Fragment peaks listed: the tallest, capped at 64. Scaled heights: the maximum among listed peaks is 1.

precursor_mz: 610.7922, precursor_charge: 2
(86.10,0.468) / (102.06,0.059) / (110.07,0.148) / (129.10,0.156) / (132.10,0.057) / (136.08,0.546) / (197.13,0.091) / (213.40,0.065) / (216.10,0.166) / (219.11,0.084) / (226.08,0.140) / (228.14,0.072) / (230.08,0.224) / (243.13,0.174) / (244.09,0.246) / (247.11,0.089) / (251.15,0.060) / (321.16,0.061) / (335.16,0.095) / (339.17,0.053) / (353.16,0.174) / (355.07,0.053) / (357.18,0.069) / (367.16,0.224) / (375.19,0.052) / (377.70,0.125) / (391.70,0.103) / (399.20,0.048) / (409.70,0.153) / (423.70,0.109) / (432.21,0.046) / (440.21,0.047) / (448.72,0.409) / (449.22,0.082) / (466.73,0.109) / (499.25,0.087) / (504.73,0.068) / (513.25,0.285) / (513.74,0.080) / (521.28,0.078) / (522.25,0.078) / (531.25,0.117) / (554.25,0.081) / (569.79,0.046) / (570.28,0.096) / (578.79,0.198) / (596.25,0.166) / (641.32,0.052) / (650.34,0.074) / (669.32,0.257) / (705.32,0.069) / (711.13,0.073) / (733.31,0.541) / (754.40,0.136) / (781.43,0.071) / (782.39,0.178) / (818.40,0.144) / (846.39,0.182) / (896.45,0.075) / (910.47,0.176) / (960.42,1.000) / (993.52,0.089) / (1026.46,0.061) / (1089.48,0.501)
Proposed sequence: YM(+15.99)ERHINEI
Est. probability: 99%
Modifications: oxidation on M2 | Formula: C52H81N15O17S | Calculated mass: 1219.5656 Da | Precursor error: +3.5 ppm | Matched intensity: 60% | Cleavages seen: 7 of 8 | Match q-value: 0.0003 | Observed mass: 1219.570 Da | Residues the ladder does not order: Y1-M2
Annotated peaks: 960.42 (b7), 136.08 (immonium Y), 733.31 (b5), 1089.48 (b8), 86.10 (immonium L/I), 244.09 (int(NE)), 367.16 (b5++), 578.79 (prec-CH4SO++), 846.39 (b6), 782.39 (b6-CH4SO), 910.47 (y7), 243.13 (y2-H2O), 216.10 (int(NE-CO)), 596.25 (b4), 110.07 (immonium H), 818.40 (a6), 226.08 (int(NE-H2O)), 423.70 (b6++), 247.11 (b2-CH4SO), 993.52 (y8-CH4SO), 228.14 (int(IN)), 781.43 (y6), 357.18 (y3-H2O), 251.15 (int(HI)), 102.06 (immonium E), 132.10 (y1), 375.19 (y3)

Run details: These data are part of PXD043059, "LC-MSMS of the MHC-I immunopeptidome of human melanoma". The sample analysed here came from Homo sapiens. Experimental condition: extract: MHC class I immunoprecipitated peptides. These peptides were analyzed without prior protease digestion. Acquisition was done on orbitrap.